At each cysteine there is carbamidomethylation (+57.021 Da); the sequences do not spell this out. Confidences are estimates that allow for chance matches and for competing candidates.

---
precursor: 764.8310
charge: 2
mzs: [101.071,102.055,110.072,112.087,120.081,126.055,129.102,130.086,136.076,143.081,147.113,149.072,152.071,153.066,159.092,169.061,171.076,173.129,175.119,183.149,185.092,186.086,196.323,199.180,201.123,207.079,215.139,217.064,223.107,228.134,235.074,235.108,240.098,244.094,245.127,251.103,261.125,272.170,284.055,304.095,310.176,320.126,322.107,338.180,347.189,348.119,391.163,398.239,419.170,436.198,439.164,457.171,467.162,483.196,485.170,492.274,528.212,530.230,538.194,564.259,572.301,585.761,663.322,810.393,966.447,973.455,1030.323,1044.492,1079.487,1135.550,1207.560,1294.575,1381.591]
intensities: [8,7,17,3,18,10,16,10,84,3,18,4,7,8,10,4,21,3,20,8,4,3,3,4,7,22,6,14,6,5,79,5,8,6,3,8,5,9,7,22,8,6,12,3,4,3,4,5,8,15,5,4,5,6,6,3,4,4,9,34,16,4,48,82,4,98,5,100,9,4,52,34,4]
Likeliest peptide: M[+15.9949]SSYAYFVQTCR
Probability: 0.99
Close rivals: none close
Mass error: -0.8 ppm
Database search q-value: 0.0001
Residues whose order the peaks leave open: M1-S2, T10-C11
Peak labels:
ion	m/z
imm(Q)	101.07
imm(R-NH3)	112.09
imm(F)	120.08
imm(Y)	136.08
b2-CH4SO	171.08
y1	175.12
a2	207.08
b2-H2O	217.06
internal-SY-CO	223.11
internal-VQ	228.13
b2	235.07
internal-YA	235.11
internal-SY	251.10
b3-H2O	304.10
b3	322.11
y3-NH3	419.17
y3	436.20
b4-H2O	467.16
b4	485.17
b5-H2O	538.19
y4	564.26
y5	663.32
y6	810.39
y7	973.46
y8	1044.49
y9	1207.56
y10	1294.58

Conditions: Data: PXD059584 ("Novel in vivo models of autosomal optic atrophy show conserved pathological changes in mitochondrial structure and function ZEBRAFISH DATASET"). The analysed material came from Danio rerio. Experimental condition: material: larval heads. Enzymatic digestion was performed using trypsin. Acquisition was done on Q Exactive. Charge deconvolution was applied to those fragments whose charge was readable.